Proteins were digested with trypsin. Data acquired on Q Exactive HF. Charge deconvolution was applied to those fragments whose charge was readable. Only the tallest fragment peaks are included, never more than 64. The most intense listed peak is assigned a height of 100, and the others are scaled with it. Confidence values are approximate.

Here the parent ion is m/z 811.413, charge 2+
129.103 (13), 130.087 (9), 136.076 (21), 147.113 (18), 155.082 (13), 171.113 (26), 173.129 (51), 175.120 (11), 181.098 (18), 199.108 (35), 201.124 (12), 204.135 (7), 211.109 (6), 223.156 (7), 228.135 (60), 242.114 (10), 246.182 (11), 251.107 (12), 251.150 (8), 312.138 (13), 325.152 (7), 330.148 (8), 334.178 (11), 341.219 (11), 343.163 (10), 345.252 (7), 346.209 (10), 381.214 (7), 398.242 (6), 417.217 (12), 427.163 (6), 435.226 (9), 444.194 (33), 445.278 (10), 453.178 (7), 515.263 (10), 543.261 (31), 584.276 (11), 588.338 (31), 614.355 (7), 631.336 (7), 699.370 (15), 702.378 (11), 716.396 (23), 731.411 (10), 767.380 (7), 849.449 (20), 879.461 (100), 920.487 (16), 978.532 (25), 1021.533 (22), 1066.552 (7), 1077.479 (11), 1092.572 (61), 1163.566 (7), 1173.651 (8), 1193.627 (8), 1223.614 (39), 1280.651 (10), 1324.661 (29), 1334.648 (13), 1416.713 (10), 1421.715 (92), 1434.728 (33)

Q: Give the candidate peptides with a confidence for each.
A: SIPTMNVYQGGEVVK
Match probability: 99%
Other candidates: none found

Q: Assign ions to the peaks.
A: 129.10: y1-H2O | 130.09: y1-NH3 | 136.08: immonium Y | 147.11: y1 | 171.11: internal PT-CO | 173.13: a2 | 181.10: internal PT-H2O | 199.11: internal PT | 201.12: b2 | 246.18: y2 | 312.14: internal PTM-H2O | 330.15: internal PTM | 343.16: internal GGEV | 345.25: y3 | 381.21: b4-H2O | 444.19: internal PTMN | 543.26: internal PTMNV | 588.34: y6 | 699.37: y7-NH3 | 716.40: y7 | 879.46: y8 | 978.53: y9 | 1092.57: y10 | 1223.61: y11 | 1324.66: y12 | 1421.72: y13

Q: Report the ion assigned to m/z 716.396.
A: m/z: 716.396 | Ion: y7 | Description: the last 7 residues (QGGEVVK), charge 1+

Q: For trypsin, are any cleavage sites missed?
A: No, none.

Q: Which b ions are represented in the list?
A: b2.